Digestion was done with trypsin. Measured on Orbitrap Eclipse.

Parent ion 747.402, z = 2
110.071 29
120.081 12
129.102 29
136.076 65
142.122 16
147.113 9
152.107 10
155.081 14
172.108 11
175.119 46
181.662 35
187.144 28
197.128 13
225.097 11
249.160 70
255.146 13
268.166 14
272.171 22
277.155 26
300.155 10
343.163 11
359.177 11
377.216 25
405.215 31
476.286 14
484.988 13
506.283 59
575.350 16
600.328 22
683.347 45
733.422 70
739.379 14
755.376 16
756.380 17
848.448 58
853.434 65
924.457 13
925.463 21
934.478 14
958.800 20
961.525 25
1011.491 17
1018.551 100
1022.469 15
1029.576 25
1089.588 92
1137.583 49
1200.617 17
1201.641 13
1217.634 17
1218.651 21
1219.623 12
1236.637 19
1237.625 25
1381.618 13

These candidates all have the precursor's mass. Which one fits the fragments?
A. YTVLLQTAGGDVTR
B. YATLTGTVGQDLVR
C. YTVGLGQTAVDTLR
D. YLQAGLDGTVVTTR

(D)
b and y ion matches: 2 for A, 1 for B, 1 for C and 13 for D.

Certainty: 99%
Interpreted peaks:
1018.551 → y10
1089.588 → y11
249.160 → a2
733.422 → y7
136.076 → imm Y
848.448 → y8
175.119 → y1
405.215 → b3
277.155 → b2
961.525 → y9
377.216 → y3
600.328 → y12-H2O 2+
1218.651 → b12
1217.634 → y12
1200.617 → b12-H2O
575.350 → y5
476.286 → y4
343.163 → internal GLDG
Further peaks fit a co-eluting peptide: LTAEQLDGFRQEHSHVGGGLPSYPHPR/4 at m/z 747.12, with y2 272.171, y4 506.283, y6 756.380, y7 853.434, y11 1137.583